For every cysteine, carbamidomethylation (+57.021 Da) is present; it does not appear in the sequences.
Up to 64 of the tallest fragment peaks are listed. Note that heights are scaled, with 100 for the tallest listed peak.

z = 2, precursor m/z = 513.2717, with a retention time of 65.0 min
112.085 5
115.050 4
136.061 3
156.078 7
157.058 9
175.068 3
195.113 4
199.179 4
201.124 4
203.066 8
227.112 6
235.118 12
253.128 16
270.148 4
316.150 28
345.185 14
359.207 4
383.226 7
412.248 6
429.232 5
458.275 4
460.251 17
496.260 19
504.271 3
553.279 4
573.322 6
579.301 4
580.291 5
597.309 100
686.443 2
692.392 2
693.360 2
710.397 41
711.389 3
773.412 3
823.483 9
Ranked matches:
1) SDLITSRPH (prob. 99%)
Modifications: none; Molecular formula: C43H72N14O15; Precursor error: -1.3 ppm; Explained intensity: 76%; Backbone bonds with an ion: 6 of 8; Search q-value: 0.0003; Precursor neutral mass: 1024.529 Da; Residues whose order the peaks leave open: S1-D2, S6-R7
Peaks accounted for:
y1: 156.08
a2: 175.07
b2: 203.07
y2-H2O: 235.12
y2: 253.13
b3: 316.15
internal-TSR: 345.19
y7^2+: 412.25
b4: 429.23
y4: 496.26
precursor-H2O^2+: 504.27
y5-H2O: 579.30
y5-NH3: 580.29
y5: 597.31
y6-H2O: 692.39
y6-NH3: 693.36
y6: 710.40
b7: 773.41
y7: 823.48

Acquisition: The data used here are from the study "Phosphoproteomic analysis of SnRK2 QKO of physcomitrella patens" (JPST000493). Sample details: organism: Physcomitrella patens. Digestion enzyme: trypsin. Which instrument? TripleTOF 5600.